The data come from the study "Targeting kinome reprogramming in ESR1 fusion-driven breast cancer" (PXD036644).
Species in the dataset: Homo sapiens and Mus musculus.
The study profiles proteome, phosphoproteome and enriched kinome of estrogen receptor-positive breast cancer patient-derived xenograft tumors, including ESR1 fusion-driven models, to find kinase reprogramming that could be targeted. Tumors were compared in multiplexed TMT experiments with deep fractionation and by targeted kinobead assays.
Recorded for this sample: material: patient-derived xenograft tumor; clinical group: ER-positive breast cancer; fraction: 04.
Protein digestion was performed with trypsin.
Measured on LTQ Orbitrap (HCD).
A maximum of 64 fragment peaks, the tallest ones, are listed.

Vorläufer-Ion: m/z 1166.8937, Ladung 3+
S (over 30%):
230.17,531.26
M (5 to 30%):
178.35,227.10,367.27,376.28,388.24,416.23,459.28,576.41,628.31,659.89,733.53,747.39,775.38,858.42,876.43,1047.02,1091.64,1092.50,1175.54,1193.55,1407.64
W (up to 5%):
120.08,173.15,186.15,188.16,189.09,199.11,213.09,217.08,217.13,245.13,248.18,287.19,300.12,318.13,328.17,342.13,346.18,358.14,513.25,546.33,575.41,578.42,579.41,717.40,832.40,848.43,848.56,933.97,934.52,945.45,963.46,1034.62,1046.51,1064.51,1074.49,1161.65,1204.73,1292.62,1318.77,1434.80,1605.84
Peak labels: 376.28: y1 +K(tmt) | 733.53: y2 +K(tmt) | 367.27: y2++ | 848.56: y3 +D | 1034.62: y5 +GE | 1091.64: y6 +G | 546.33: y6++ | 1204.73: y7 +L | 1318.77: y8 +N | 659.89: y8++ | 717.40: y9++ +D | 1605.84: y11 +GD | 1046.51: y15++ | 287.19: b1 +(tmt)-G | 416.23: b2 +E | 531.26: b3 +D | 628.31: b4 +P | 775.38: b5 +F | 876.43: b6 +T | 963.46: b7 +S | 1092.50: b8 +E | 1193.55: b9 +T | 1292.62: b10 +V | 1407.64: b11 +D | 513.25: b3-H2O | 858.42: b6-H2O | 945.45: b7-H2O | 1074.49: b8-H2O | 1175.54: b9-H2O | 388.24: a2 | 747.39: a5 | 848.43: a6 | 1064.51: a8 | 189.09: int(TS) | 199.11: int(PE-CO) | 213.09: int(DP) | 217.08: int(SE) | 217.13: int(PF-CO) | 227.10: int(PE) | 245.13: int(PF) | 300.12: int(TSE-H2O) | 318.13: int(TSE) | 328.17: int(PFT-H2O) | 342.13: int(EDP) | 346.18: int(PFT) | 358.14: int(PEM) | 120.08: F immonium | 230.17: whole tag | 1047.02: y15++ isotope
Rank 1: (tmt)-GEDPFTSETVDPEMEGDDNLGGEDK(tmt)K(tmt)
Chance of being right: 99%
Elemental formula: C139[13C]12H235N32[15N]3O57S | Explained intensity: 86% | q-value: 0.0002 | Protein: A-kinase anchor protein 8 (AKAP8, O43823) | Location: 542-567 | Organism: Homo sapiens | Neutral mass: 3497.659 Da